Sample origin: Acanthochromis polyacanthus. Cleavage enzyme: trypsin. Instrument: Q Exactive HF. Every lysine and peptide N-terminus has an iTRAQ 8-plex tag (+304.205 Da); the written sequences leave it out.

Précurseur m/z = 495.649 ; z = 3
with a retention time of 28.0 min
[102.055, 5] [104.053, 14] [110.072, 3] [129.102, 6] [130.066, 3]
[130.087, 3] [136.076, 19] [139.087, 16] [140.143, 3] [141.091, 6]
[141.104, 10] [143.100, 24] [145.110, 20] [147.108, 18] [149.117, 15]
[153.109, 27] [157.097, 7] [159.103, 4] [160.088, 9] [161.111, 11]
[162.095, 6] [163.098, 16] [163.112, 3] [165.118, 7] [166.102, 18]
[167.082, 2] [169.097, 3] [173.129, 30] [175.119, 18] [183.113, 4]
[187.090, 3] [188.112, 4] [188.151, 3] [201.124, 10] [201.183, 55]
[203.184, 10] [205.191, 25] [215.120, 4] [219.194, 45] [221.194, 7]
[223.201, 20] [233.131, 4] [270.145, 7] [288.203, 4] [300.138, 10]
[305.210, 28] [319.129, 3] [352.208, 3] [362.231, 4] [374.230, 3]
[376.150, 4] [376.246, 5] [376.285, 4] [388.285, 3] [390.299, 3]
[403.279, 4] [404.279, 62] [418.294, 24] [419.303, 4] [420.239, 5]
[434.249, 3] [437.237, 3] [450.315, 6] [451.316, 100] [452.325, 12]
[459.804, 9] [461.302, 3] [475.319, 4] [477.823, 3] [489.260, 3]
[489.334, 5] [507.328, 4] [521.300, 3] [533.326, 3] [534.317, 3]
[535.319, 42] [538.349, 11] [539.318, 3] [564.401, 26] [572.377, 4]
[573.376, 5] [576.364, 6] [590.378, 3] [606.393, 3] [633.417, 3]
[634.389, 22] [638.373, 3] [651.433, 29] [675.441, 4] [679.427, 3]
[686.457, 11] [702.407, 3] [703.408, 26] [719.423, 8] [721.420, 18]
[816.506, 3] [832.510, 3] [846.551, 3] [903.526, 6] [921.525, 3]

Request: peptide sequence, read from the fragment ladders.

The neutral mass is 1483.925 Da for the 3+ precursor at m/z 495.649.

The y ladder begins at 19.018 (water plus a proton) and is read from the C-terminus:
y1 451.316: +432.298 = K(+304.21)
y2 564.401: +113.085 = L/I
y3 651.433: +87.032 = S
Last y -> MH+ (whole peptide): 833.50 = an open gap

b ions, from the N-terminus, starting at a proton (1.007):
b1 404.279: +403.272 = V with the terminal +304.21
b2 535.319: +131.040 = M
b3 634.389: +99.070 = V
b4 721.420: +87.031 = S

Given the precursor mass, the b ion at 721.420 and the y ion at 651.433 break bonds that are 113.09 apart: L/I

Peptide match VMVSISLK; calc. mass 1483.926 Da. The ladders do not distinguish L from I.

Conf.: secure, 99%
Fragment annotation: 451.316 [y1], 564.401 [y2], 651.433 [y3], 404.279 [b1], 535.319 [b2], 634.389 [b3], 721.420 [b4], 633.417 [y3-H2O], 703.408 [b4-H2O], 903.526 [b6-H2O], 376.285 [a1], 507.328 [a2], 606.393 [a3], 104.053 [imm. M], 305.210 [whole tag]